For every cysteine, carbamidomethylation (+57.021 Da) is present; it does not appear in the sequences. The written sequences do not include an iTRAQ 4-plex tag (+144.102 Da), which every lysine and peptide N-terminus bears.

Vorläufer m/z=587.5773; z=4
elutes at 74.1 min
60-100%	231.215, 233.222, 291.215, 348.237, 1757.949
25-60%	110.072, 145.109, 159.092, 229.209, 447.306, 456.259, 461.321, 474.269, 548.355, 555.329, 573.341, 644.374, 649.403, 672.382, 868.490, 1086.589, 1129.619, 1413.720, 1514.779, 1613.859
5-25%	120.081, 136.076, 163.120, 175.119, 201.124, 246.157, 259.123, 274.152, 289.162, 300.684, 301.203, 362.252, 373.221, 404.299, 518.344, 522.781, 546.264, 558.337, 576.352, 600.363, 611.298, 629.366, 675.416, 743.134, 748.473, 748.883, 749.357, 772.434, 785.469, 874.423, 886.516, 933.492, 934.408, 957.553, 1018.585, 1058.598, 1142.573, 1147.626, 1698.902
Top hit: EVTVAQQQGTNWIVTSGLK
Confidence: confident, 99%
Chemical formula: C98[13C]6H171N27[15N]2O32 | Monoisotopic mass: 2346.2787 Da | Residues whose order the peaks leave open: Q7-I13
Peak labels:
| m/z | ion |
|---|---|
| 291.215 | y1 |
| 404.299 | y2 |
| 461.321 | y3 |
| 548.355 | y4 |
| 649.403 | y5 |
| 748.473 | y6 |
| 274.152 | b1 |
| 373.221 | b2 |
| 474.269 | b3 |
| 573.341 | b4 |
| 644.374 | b5 |
| 772.434 | b6 |
| 1698.902 | b14 |
| 1757.949 | y15-NH3 |
| 456.259 | b3-H2O |
| 555.329 | b4-H2O |
| 246.157 | a1 |
| 159.092 | imm W |
| 145.109 | whole tag |

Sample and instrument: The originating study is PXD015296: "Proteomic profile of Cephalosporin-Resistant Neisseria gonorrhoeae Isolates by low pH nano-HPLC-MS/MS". The material is from Neisseria gonorrhoeae. Sample conditions: material: cells; medium: GC agar; time: 20 h growth; extract: whole-cell lysate, tryptic peptides; itraq channels: reference strain ATCC 49226 (114) and three cephalosporin-resistant clinical isolates (115, 116, 117). The peptides come from proteins digested with trypsin. These spectra were measured on Q Exactive.